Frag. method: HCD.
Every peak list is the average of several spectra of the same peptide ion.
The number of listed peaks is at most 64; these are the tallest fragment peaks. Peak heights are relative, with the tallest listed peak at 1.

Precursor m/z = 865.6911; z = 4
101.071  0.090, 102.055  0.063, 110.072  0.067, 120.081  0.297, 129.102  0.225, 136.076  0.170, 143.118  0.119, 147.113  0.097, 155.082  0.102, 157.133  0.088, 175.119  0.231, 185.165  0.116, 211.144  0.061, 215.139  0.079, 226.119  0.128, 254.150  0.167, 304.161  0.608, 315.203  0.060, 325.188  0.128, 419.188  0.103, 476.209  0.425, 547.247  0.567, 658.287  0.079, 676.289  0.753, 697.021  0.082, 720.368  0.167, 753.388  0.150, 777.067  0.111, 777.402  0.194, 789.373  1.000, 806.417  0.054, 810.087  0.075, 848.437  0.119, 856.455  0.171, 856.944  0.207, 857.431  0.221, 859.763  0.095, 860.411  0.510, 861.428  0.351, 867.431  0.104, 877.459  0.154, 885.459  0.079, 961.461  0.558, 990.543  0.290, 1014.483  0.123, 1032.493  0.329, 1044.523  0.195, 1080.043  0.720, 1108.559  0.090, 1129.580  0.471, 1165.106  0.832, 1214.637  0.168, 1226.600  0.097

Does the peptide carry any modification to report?
Yes; carbamidomethylation on C6.

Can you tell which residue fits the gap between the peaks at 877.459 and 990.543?
The separation is 113.084, consistent with leucine or isoleucine (L/I) at residue mass 113.084.

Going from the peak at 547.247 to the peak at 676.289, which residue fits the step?
The gap comes to 129.042. The residue that fits is glutamate (E), residue mass 129.043.

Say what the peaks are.
| m/z | ion |
|---|---|
| 175.119 | y1 |
| 304.161 | y2 |
| 419.188 | y3 |
| 476.209 | y4 |
| 547.247 | y5 |
| 676.289 | y6 |
| 789.373 | y7 |
| 860.411 | y8 |
| 961.461 | y9 |
| 1032.493 | y10 |
| 315.203 | b3 |
| 806.417 | b7 |
| 877.459 | b8 |
| 990.543 | b9 |
| 1044.523 | b19^2+ |
| 1080.043 | b20^2+ |
| 720.368 | b20^3+ |
| 1129.580 | b21^2+ |
| 753.388 | b21^3+ |
| 1165.106 | b22^2+ |
| 777.067 | b22^3+ |
| 1214.637 | b23^2+ |
| 810.087 | b23^3+ |
| 1014.483 | y10-H2O |
| 1226.600 | y24-H2O^2+ |
| 861.428 | parent-NH3^4+ |
| 211.144 | int IP |
| 102.055 | imm(E) |
| 120.081 | imm(F) |
| 777.402 | b22^3+ isotope |

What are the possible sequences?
{"SKVFIC(+57.02)AAIPDELATREEGAVAVATAIEAGDER": "98%"}

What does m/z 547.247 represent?
m/z 547.247 is assigned as y5, that is, the last 5 residues (AGDER), charge 1+.

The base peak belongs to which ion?
m/z 789.373 is identified as y7, representing the last 7 residues (IEAGDER), charge 1+.